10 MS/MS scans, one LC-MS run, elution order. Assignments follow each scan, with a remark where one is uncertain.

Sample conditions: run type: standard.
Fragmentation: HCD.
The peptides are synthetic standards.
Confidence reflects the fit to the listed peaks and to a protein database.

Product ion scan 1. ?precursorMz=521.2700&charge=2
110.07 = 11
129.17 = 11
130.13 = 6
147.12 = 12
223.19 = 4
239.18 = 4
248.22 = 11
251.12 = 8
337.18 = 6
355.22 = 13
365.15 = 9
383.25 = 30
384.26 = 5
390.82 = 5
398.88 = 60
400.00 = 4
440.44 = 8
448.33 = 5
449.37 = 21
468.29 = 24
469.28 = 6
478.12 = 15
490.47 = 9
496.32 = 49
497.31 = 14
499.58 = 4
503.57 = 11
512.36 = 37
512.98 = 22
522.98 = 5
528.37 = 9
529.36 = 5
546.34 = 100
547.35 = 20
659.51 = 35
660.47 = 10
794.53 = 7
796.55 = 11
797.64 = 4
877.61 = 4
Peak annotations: 365.15 = b4-18, 110.07 = imm(H)
Possible peptides:
  SGTHLPSNTK (weak)

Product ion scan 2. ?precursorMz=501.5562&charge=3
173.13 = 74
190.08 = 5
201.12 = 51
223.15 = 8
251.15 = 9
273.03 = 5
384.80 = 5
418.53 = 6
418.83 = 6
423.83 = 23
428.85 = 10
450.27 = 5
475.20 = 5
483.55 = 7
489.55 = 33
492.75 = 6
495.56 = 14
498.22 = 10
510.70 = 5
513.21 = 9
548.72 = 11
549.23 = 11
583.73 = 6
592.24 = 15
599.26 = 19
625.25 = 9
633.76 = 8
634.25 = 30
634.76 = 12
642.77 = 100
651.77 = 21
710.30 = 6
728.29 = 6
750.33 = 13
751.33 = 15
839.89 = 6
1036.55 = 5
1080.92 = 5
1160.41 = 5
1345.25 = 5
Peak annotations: 498.22 = y3, 599.26 = y4, 728.29 = y5, 651.77 = y11^2, 201.12 = b2, 710.30 = y5-18, 513.21 = y8-18^2, 548.72 = y9-18^2, 592.24 = y10-18^2, 642.77 = y11-18^2, 173.13 = a2, 495.56 = prec-18^3
Possible peptides:
  TVTSASNNETYC(cam)R (strong)

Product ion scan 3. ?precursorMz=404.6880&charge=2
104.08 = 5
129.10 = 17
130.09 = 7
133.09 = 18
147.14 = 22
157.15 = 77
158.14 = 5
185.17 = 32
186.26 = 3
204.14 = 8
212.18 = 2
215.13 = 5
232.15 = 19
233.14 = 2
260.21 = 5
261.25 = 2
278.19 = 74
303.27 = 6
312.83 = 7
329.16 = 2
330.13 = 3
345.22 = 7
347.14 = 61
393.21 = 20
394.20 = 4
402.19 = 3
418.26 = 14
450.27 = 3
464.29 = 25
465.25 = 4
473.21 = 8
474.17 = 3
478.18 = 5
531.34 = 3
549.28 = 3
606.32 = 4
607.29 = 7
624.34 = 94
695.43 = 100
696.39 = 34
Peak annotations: 129.10 = y1-18, 130.09 = y1-17
Possible peptides:
  LAC(cam)ADMK (weak)

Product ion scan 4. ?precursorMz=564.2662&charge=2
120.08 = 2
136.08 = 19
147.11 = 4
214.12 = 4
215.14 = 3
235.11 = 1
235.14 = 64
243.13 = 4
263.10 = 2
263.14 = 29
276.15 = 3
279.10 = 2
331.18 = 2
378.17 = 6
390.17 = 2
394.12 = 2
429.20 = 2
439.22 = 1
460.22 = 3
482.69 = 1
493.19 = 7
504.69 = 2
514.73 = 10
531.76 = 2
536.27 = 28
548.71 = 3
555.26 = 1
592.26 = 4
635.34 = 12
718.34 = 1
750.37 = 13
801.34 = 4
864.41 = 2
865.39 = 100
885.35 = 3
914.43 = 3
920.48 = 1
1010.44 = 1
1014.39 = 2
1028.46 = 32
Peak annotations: 147.11 = y1, 276.15 = y2, 439.22 = y3, 536.27 = y4, 635.34 = y5, 750.37 = y6, 865.39 = y7, 1028.46 = y8, 514.73 = y8^2, 263.14 = b2, 378.17 = b3, 493.19 = b4, 592.26 = b5, 1010.44 = y8-18, 235.14 = a2, 555.26 = prec-18^2, 279.10 = internal-YD, 390.17 = internal-PYE, 394.12 = internal-YDD, 136.08 = imm(Y)
Possible peptides:
  VYDDVPYEK (very strong)

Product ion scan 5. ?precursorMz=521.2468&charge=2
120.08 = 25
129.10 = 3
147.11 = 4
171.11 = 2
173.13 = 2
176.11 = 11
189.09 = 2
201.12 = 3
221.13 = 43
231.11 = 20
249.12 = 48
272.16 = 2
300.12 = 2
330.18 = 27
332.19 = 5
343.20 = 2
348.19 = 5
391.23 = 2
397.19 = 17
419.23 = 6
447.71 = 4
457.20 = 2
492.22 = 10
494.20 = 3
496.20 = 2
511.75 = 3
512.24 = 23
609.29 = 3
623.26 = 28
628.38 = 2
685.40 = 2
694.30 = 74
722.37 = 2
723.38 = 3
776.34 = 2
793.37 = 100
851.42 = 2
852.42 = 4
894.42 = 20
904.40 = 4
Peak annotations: 147.11 = y1, 332.19 = y3, 492.22 = y4, 623.26 = y5, 694.30 = y6, 793.37 = y7, 397.19 = y7^2, 894.42 = y8, 447.71 = y8^2, 249.12 = b2, 348.19 = b3, 419.23 = b4, 129.10 = y1-18, 776.34 = y7-17, 231.11 = b2-18, 330.18 = b3-18, 221.13 = a2, 391.23 = a4, 512.24 = prec-18^2, 171.11 = internal-VA, 173.13 = internal-TV-28, 201.12 = internal-TV, 272.16 = internal-TVA, 120.08 = imm(F)
Possible peptides:
  FTVAMC(cam)GQK (very strong)

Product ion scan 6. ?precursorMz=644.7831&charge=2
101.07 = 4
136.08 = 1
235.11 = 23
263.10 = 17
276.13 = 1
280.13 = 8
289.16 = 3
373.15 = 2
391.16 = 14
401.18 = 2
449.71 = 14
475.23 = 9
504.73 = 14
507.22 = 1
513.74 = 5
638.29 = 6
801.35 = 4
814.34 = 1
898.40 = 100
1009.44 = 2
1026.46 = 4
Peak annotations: 289.16 = y3, 475.23 = y5, 638.29 = y6, 801.35 = y7, 401.18 = y7^2, 898.40 = y8, 449.71 = y8^2, 1026.46 = y9, 513.74 = y9^2, 263.10 = b2, 391.16 = b3, 814.34 = b6, 1009.44 = y9-17, 504.73 = y9-18^2, 373.15 = b3-18, 235.11 = a2, 276.13 = internal-FQ, 101.07 = imm(Q), 136.08 = imm(Y)
Possible peptides:
  DFQPYYGEGGR (very strong)

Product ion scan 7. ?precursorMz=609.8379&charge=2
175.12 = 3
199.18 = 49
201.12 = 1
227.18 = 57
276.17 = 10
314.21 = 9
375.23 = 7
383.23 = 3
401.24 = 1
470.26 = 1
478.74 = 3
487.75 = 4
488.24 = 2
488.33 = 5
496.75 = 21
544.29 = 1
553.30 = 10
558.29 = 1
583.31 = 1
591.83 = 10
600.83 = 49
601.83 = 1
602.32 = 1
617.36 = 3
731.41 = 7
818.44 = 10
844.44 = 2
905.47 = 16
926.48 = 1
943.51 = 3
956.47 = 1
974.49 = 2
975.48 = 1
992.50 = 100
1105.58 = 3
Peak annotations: 175.12 = y1, 276.17 = y2, 375.23 = y3, 617.36 = y5, 731.41 = y6, 818.44 = y7, 905.47 = y8, 992.50 = y9, 496.75 = y9^2, 1105.58 = y10, 553.30 = y10^2, 227.18 = b2, 314.21 = b3, 401.24 = b4, 602.32 = b6, 844.44 = b8, 943.51 = b9, 974.49 = y9-18, 975.48 = y9-17, 487.75 = y9-18^2, 488.24 = y9-17^2, 544.29 = y10-18^2, 383.23 = b4-18, 470.26 = b5-18, 926.48 = b9-17, 199.18 = a2, 600.83 = prec-18^2, 201.12 = internal-LS
Possible peptides:
  LLSSSNELVTR (very strong)

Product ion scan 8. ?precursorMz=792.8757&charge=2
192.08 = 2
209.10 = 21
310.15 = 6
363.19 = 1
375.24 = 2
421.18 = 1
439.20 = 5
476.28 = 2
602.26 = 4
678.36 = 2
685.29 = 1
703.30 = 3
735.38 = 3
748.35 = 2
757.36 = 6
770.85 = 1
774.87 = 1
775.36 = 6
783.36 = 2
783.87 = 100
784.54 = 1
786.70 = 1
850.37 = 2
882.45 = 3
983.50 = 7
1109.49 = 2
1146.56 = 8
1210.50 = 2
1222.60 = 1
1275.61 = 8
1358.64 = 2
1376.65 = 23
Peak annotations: 375.24 = y3, 476.28 = y4, 735.38 = y6, 882.45 = y7, 983.50 = y8, 1146.56 = y9, 1275.61 = y10, 1376.65 = y11, 757.36 = y12^2, 209.10 = b2, 310.15 = b3, 439.20 = b4, 602.26 = b5, 703.30 = b6, 850.37 = b7, 1109.49 = b9, 1210.50 = b10, 1358.64 = y11-18, 748.35 = y12-18^2, 421.18 = b4-18, 685.29 = b6-18, 783.87 = prec-18^2
Possible peptides:
  AHTEYTFC(cam)VTSLR (very strong)

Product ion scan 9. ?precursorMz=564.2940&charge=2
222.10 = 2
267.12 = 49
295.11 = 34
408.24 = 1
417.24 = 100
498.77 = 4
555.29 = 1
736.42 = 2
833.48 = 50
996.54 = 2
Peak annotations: 736.42 = y6, 833.48 = y7, 417.24 = y7^2, 996.54 = y8, 498.77 = y8^2, 295.11 = b2, 408.24 = y7-18^2, 267.12 = a2, 555.29 = prec-18^2
Possible peptides:
  MYPTLDFLK (strong)

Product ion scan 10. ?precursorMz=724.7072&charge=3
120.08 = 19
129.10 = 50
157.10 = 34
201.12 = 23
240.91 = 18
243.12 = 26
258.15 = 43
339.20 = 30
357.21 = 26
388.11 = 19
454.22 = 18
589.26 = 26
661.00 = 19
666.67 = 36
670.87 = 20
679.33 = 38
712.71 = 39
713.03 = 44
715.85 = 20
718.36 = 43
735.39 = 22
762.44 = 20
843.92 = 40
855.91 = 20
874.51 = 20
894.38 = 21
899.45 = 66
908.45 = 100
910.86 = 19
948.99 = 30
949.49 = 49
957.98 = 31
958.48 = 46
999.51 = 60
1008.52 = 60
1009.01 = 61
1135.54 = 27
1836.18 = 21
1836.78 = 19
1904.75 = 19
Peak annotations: 762.44 = y8, 843.92 = y16^2, 908.45 = y17^2, 957.98 = y18^2, 1008.52 = y19^2, 157.10 = b2, 258.15 = b3, 357.21 = b4, 201.12 = y4-17^2, 1135.54 = y11-18, 899.45 = y17-18^2, 948.99 = y18-18^2, 949.49 = y18-17^2, 999.51 = y19-18^2, 339.20 = b4-18, 129.10 = a2, 120.08 = imm(F), 958.48 = y18^2+i
Possible peptides:
  GVTVETVFSVDEFSASVLTGK (strong)